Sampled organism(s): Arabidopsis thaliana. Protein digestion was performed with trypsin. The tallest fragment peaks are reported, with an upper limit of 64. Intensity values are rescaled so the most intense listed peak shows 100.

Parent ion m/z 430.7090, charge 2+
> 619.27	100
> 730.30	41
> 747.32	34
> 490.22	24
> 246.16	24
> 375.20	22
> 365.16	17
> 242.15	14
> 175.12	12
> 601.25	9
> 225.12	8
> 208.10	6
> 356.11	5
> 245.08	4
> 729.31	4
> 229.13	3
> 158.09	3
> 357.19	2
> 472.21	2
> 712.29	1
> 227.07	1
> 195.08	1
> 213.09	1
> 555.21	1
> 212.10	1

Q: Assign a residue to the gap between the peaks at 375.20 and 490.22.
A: Delta = 115.02; match: aspartate (D) (residue mass 115.03).

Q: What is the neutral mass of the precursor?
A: It is 859.403 Da, since (m/z − 1.00728) × 2 gives that value.

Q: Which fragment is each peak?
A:
| m/z | ion |
|---|---|
| 175.12 | y1 |
| 246.16 | y2 |
| 375.20 | y3 |
| 490.22 | y4 |
| 619.27 | y5 |
| 747.32 | y6 |
| 242.15 | b2 |
| 158.09 | y1-NH3 |
| 229.13 | y2-NH3 |
| 357.19 | y3-H2O |
| 472.21 | y4-H2O |
| 601.25 | y5-H2O |
| 729.31 | y6-H2O |
| 730.30 | y6-NH3 |
| 365.16 | y6-H2O^2 |
| 225.12 | b2-NH3 |
| 227.07 | int ED-H2O |
| 245.08 | int ED |

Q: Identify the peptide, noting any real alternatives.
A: LQEDEAR (99%)

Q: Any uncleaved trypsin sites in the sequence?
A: Missed sites: 0.